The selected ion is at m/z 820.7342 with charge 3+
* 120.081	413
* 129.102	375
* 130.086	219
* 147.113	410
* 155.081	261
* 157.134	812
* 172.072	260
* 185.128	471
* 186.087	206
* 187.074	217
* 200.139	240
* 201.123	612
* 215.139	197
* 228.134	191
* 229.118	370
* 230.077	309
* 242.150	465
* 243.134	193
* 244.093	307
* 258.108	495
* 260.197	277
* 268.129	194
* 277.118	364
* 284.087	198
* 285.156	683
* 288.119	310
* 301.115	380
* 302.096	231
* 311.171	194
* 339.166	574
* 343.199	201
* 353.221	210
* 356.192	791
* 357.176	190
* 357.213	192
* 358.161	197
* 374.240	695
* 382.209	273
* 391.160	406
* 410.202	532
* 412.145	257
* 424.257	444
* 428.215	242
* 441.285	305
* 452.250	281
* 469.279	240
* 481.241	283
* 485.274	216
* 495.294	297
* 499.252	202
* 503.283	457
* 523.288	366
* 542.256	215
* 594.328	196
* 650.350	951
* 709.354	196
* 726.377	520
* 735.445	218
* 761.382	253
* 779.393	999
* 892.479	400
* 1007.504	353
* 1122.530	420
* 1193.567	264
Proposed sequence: ALNGLAADIQANDADDIEFENIK - 0.99
Matched intensity: 80%
Backbone bonds with an ion: 14 of 22
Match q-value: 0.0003
Fragment annotation: {"y1": 147.113, "y2": 260.197, "y3": 374.240, "y4": 503.283, "y5": 650.350, "y6": 779.393, "y7": 892.479, "y8": 1007.504, "y9": 1122.530, "y10": 1193.567, "b2": 185.128, "b4": 356.192, "b5": 469.279, "b8": 726.377, "y1-H2O": 129.102, "y1-NH3": 130.086, "y3-NH3": 357.213, "y4-H2O": 485.274, "y6-H2O": 761.382, "b4-NH3": 339.166, "b5-NH3": 452.250, "b6-NH3": 523.288, "b7-NH3": 594.328, "b8-NH3": 709.354, "a2": 157.134, "a5": 441.285, "int. NG": 172.072, "int. AN": 186.087, "int. LN-CO": 200.139, "int. DI-CO": 201.123, "int. IE-CO": 215.139, "int. LN": 228.134, "int. DI": 229.118, "int. ND": 230.077, "int. IQ": 242.150, "int. IE": 243.134, "int. EN": 244.093, "int. AAD": 258.108, "int. EF": 277.118, "int. LNG": 285.156, "int. AND": 301.115, "int. DAD": 302.096, "int. DIQ": 357.176, "int. DIE": 358.161, "int. FEN": 391.160, "int. ADIQ": 428.215, "imm. F": 120.081}

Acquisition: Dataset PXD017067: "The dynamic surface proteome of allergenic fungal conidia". Conditions of this sample: organism: Alternaria alternata; material: resting conidia. The peptides come from proteins digested with trypsin. MS/MS acquired on Q Exactive.